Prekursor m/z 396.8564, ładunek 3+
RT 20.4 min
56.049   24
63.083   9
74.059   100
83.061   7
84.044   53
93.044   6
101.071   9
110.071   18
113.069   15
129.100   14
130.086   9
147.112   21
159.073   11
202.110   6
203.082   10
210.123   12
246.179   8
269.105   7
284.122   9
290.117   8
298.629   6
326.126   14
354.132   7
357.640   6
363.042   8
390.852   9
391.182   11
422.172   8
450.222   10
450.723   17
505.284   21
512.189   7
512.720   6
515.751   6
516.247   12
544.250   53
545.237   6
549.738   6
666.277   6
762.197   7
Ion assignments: 147.112 y1, 74.059 y1++, 246.179 y2, 505.284 y4, 450.222 y8++, 515.751 y9++, 544.250 y10++, 159.073 b2, 290.117 b3, 129.100 y1-H2O, 130.086 y1-NH3, 666.277 b7-H2O, 512.720 b10-H2O++, 390.852 parent-H2O+++, 391.182 parent-NH3+++, 203.082 internal AM, 269.105 internal MH, 326.126 internal GMH, 84.044 imm E-H2O, 101.071 imm Q, 110.071 imm H
Candidate sequences:
* TGMHGEAMQVK (confident, 99%)
PTMs: none
Molecular formula: C48H81N15O16S2
Calculated monoisotopic mass: 1187.5427 Da
Error: +3.9 ppm
Matched intensity: 70%
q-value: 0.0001
Protein match: Small ribosomal subunit protein eS28 (rps28E, I3R866)
Protein positions: 22-32
Protein's organism: Haloferax mediterranei

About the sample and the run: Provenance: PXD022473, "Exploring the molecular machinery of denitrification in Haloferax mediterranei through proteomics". The material is from Haloferax mediterranei ATCC 33500. enzyme=trypsin. The experiment used CID for fragmentation.